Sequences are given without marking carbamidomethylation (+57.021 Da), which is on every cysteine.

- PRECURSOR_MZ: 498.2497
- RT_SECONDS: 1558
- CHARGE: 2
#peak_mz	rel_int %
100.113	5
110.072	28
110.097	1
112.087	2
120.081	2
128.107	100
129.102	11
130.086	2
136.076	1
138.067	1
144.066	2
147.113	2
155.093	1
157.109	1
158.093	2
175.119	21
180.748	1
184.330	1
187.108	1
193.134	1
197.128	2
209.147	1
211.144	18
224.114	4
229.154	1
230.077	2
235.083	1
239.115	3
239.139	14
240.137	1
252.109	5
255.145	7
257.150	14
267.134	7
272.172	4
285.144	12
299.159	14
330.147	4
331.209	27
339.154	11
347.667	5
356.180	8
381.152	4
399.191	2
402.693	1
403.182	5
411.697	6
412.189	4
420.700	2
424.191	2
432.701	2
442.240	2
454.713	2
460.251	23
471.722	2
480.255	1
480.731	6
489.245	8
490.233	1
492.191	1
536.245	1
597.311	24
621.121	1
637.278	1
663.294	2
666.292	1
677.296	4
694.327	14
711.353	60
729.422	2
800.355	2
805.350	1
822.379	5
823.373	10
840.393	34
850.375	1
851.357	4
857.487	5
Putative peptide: [Acetyl]-IENHEGVR
Assignment confidence: 85%
Calculated mass: 994.4832 Da
Precursor mass error: +1.6 ppm
Explained intensity: 75%
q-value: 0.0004
Species: Homo sapiens
Observed mass: 994.485 Da
Order taken from the database: G6-V7
Interpreted peaks: 110.072 = immonium H, 112.087 = immonium R-NH3, 128.107 = a1, 157.109 = y1-H2O, 158.093 = y1-NH3, 175.119 = y1, 224.114 = int(NH-CO), 252.109 = int(NH), 257.150 = a2, 267.134 = b2-H2O, 285.144 = b2, 299.159 = y5^2, 331.209 = y3, 347.667 = y6-NH3^2, 356.180 = y6^2, 381.152 = int(ENH), 399.191 = b3, 411.697 = y7-H2O^2, 412.189 = y7-NH3^2, 420.700 = y7^2, 442.240 = y4-H2O, 460.251 = y4, 489.245 = precursor-H2O^2, 536.245 = b4, 597.311 = y5, 694.327 = y6-NH3, 711.353 = y6, 822.379 = y7-H2O, 823.373 = y7-NH3, 840.393 = y7

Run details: The sample was taken from Homo sapiens. Conditions of this sample: run type: fraction series; material: kidney cortex biopsy, pooled; fraction: gel slice 12. Protein cleavage by trypsin. Acquisition instrument: Q Exactive HF.